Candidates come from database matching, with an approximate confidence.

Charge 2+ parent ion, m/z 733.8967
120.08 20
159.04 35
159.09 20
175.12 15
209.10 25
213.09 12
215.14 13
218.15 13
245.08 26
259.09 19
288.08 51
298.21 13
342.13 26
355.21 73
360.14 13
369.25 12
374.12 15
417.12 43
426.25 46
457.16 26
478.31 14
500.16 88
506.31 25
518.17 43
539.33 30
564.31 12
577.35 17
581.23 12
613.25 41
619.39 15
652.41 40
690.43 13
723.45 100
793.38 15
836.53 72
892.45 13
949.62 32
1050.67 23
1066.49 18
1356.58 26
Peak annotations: 218.15 -> y2; 355.21 -> y3; 426.25 -> y4; 539.33 -> y5; 652.41 -> y6; 723.45 -> y7; 836.53 -> y8; 949.62 -> y9; 1050.67 -> y10; 159.04 -> b1; 288.08 -> b2; 417.12 -> b3; 518.17 -> b4; 500.16 -> b4-H2O; 613.25 -> b5-H2O; 209.10 -> internal AH; 215.14 -> internal TL; 259.09 -> internal EE; 298.21 -> internal LIA; 342.13 -> internal EET-H2O; 360.14 -> internal EET; 369.25 -> internal ALLA
Best match: [+43.0058]-DEETLIALLAHAK (very high, 99%)
PTMs: carbamylation on the N-terminus
Precursor error: +0.8 ppm
Matched intensity: 73%
Protein: Peptidyl-tRNA hydrolase 2, mitochondrial (PTRH2, Q9Y3E5)
Position in protein: 122-134
Organism: Homo sapiens

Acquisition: Source species: Homo sapiens. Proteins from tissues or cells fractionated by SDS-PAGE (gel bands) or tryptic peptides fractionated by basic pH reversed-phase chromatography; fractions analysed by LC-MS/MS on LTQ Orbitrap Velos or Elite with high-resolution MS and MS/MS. Sample conditions: clinical group: histologically normal; time: adult; material: CD4+ T cells; extract: basic reversed-phase peptide fractionation; method: basic reversed-phase fractionation, LTQ Orbitrap Elite; fraction: 22. Fragmentation by HCD.